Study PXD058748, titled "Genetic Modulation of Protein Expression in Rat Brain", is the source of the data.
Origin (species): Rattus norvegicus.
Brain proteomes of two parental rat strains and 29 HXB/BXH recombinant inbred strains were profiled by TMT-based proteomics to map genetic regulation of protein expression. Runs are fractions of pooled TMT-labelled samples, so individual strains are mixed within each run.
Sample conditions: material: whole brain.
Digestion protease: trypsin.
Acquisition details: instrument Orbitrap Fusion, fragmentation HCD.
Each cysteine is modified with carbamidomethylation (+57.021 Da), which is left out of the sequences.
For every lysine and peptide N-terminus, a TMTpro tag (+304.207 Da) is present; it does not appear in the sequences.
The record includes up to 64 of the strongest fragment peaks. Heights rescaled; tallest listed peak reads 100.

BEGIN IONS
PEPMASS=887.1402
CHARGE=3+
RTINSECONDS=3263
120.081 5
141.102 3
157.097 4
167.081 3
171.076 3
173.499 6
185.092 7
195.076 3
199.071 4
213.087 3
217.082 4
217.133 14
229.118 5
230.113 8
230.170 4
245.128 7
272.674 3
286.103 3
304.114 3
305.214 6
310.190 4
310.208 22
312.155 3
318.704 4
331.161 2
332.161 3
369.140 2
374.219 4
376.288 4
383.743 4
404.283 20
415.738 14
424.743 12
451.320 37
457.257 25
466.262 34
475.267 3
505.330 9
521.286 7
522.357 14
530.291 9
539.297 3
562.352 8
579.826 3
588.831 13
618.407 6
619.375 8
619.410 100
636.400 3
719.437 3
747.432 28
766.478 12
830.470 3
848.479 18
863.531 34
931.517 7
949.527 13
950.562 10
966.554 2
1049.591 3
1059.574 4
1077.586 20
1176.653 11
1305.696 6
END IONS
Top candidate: VTGGQTTQVETSSESPFPAK
Confidence in the match: almost certain
Formula: C103[13C]14H189N25[15N]4O40; Calculated monoisotopic mass: 2658.3998 Da; Mass error: -0.4 ppm; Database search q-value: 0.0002; Protein match: Microtubule-associated protein 2 (Map2, P15146); Residues: 778-797; Taxon: Rattus norvegicus; Precursor neutral mass: 2658.399 Da; Order taken from the database: T11-E14
Marked peaks: 619.410 y3+, 451.320 y1+, 863.531 y5+, 747.432 b5+, 310.208 y3++, 1077.586 b8+, 404.283 b1+, 848.479 b6+, 217.133 int. PF-CO, 522.357 y2+, 949.527 b7+, 766.478 y4+, 1176.653 b9+, 950.562 y6+, 505.330 b2+, 619.375 b4+, 230.113 int. QT, 562.352 b3+, 245.128 int. PF, 931.517 b7-H2O+, 185.092 int. SP, 1305.696 b10+, 305.214 intact tag, 120.081 imm. F, 229.118 int. VE, 1059.574 b8-H2O+, 199.071 int. SE-H2O, 217.082 int. SE, 157.097 int. SP-CO, 376.288 a1+, 383.743 y4++, 719.437 a5+, 286.103 int. SSE-H2O, 167.081 int. SP-H2O, 830.470 b6-H2O+, 304.114 int. SSE, 332.161 int. SPF, 1049.591 a8+, 331.161 int. QTT